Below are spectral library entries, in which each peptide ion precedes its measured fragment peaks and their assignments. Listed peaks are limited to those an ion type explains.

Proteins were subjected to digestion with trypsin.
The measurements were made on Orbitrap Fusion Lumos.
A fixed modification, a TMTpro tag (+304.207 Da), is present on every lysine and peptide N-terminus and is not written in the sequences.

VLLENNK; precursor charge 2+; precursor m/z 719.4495
• 305.2141:351 = cleaved tag
• 376.2877:390 = a1+
• 404.2827:999 = b1+
• 451.3196:318 = y1+
• 489.3721:44 = a2+
• 517.3665:661 = b2+
• 548.3342:44 = y2-NH3+
• 565.3629:269 = y2+
• 602.4572:61 = a3+
• 630.4508:423 = b3+
• 662.3735:40 = y3-NH3+
• 710.4451:65 = precursor-H2O++
• 710.9368:269 = precursor-NH3++
• 731.4988:55 = a4+
• 759.4928:401 = b4+
• 790.4401:55 = y4-H2O+
• 791.4224:56 = y4-NH3+
• 808.4477:433 = y4+
• 845.5398:41 = a5+
• 873.5389:181 = b5+
• 904.5128:34 = y5-NH3+
• 921.5314:351 = y5+
• 959.5856:31 = a6+
• 987.5794:131 = b6+
• 1016.6057:24 = y6-H2O+
• 1017.5878:50 = y6-NH3+
• 1034.6150:575 = y6+
ID confidence: 99%

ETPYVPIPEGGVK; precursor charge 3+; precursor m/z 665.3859
• 183.1485:156 = int. PI-CO
• 199.1071:174 = int. TP
• 211.1432:43 = int. PI
• 227.1020:197 = int. PE
• 261.1223:22 = int. PY
• 284.1239:70 = int. PEG
• 305.2141:107 = cleaved tag
• 341.1439:102 = int. PEGG
• 434.2570:192 = b1+
• 436.7618:67 = y6-H2O++
• 445.7661:821 = y6++
• 451.3191:744 = y1+
• 507.3078:51 = a2+
• 517.2933:82 = b2-H2O+
• 535.3038:491 = b2+
• 550.3869:143 = y2+
• 607.4081:148 = y3+
• 767.4241:222 = a4+
• 775.4613:56 = y5-H2O+
• 793.4708:258 = y5+
• 795.4190:999 = b4+
• 866.4907:244 = a5+
• 890.5248:725 = y6+
• 894.4870:896 = b5+
• 991.5438:35 = b6+
• 1076.6256:35 = a7+
• 1104.6273:126 = b7+
ID confidence: 99%

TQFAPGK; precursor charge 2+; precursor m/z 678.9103
• 305.2138:282 = cleaved tag
• 378.2674:33 = a1+
• 406.2613:158 = b1+
• 451.3196:622 = y1+
• 506.3271:27 = a2+
• 508.3419:56 = y2+
• 516.3083:51 = b2-H2O+
• 534.3179:159 = b2+
• 605.3932:999 = y3+
• 653.3929:125 = a3+
• 670.4011:109 = precursor-NH3++
• 676.4313:201 = y4+
• 681.3884:292 = b3+
• 724.4312:96 = a4+
• 752.4253:583 = b4+
• 823.5013:83 = y5+
• 878.5067:75 = a6+
• 906.5024:391 = b6+
• 951.5568:57 = y6+
ID confidence: 99%

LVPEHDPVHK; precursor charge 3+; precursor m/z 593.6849
• 110.0709:308 = Imm-H
• 237.1339:28 = int. VH
• 253.0923:180 = int. HD
• 294.6924:715 = y2++
• 305.2133:135 = cleaved tag
• 334.1866:49 = int. PVH
• 344.2262:105 = y3++
• 364.1602:54 = int. PEH
• 390.3024:72 = a1+
• 392.7526:338 = y4++
• 418.2973:489 = b1+
• 440.7632:210 = b5++
• 450.2663:99 = y5++
• 451.3190:627 = y1+
• 479.1867:318 = int. PEHD
• 489.2711:72 = b6-H2O++
• 489.3705:68 = a2+
• 498.2762:701 = b6++
• 517.3655:999 = b2+
• 518.7949:82 = y6++
• 546.8027:126 = b7++
• 588.3776:697 = y2+
• 596.3364:67 = b8++
• 631.8429:158 = y8++
• 681.3749:52 = y9++
• 687.4468:88 = y3+
• 715.4658:95 = a4+
• 743.4605:493 = b4+
• 784.4979:518 = y4+
• 880.5213:69 = b5+
• 899.5249:63 = y5+
• 995.5447:256 = b6+
• 1036.5784:18 = y6+
• 1163.6636:19 = a8+
• 1191.6656:37 = b8+
• 1262.6747:79 = y8+
ID confidence: 99%

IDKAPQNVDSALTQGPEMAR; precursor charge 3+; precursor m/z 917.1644
• 175.1185:162 = y1+
• 226.1188:63 = int. PQ
• 246.1560:77 = y2+
• 305.2145:237 = cleaved tag
• 340.1602:64 = int. PQN
• 377.1952:227 = y3+
• 390.3034:124 = a1+
• 418.2998:405 = b1+
• 483.3175:323 = b3++
• 518.8369:999 = b4++
• 533.3261:571 = b2+
• 567.3634:99 = b5++
• 603.2905:161 = y5+
• 631.3911:312 = b6++
• 643.2865:123 = y6-NH3+
• 660.3127:498 = y6+
• 688.4135:673 = b7++
• 737.9493:329 = b8++
• 788.3725:121 = y7+
• 795.4584:644 = b9++
• 838.9731:192 = b10++
• 874.4953:332 = b11++
• 889.4162:520 = y8+
• 911.4878:311 = precursor-NH3+++
• 911.8203:706 = precursor-NH3+++ isotope
• 931.0331:186 = b12++
• 1002.4989:228 = y9+
• 1008.6692:60 = a4+
• 1036.6692:245 = b4+
• 1073.5364:160 = y10+
• 1109.0792:169 = y18++
• 1109.5819:416 = y18++ isotope
• 1160.5687:919 = y11+
• 1166.5905:148 = y19++
• 1167.0989:269 = y19++ isotope
• 1275.6006:557 = y12+
• 1374.6566:166 = y13+
• 1488.7073:203 = y14+
• 1489.6992:247 = y14+ isotope
• 1713.8204:659 = y16+
• 1714.8167:849 = y16+ isotope
• 1784.8785:93 = y17+
ID confidence: 99%

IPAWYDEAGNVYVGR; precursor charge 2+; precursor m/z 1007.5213
• 159.0919:23 = Imm-W
• 175.1188:23 = y1+
• 232.1399:18 = y2+
• 305.2143:258 = cleaved tag
• 331.2073:20 = y3+
• 355.1760:34 = int. PAW
• 390.3034:404 = a1+
• 418.2983:777 = b1+
• 477.2466:19 = y4-NH3+
• 494.2722:43 = y4+
• 586.3904:56 = b3+
• 593.3400:26 = y5+
• 633.2667:43 = int. PAWYD
• 690.3541:24 = y6-NH3+
• 707.3835:17 = y6+
• 764.4081:43 = y7+
• 772.4659:43 = b4+
• 835.4423:95 = y8+
• 935.5306:18 = b5+
• 946.4764:24 = y9-H2O+
• 964.4828:265 = y9+
• 1050.5554:36 = b6+
• 1062.4768:20 = y10-NH3+
• 1079.5021:71 = y10+
• 1179.5897:17 = b7+
• 1242.5702:98 = y11+
• 1428.6560:89 = y12+
• 1499.6932:40 = y13+
• 1578.7292:22 = y14-H2O+
• 1579.7205:24 = y14-NH3+
• 1596.7417:999 = y14+
ID confidence: 99%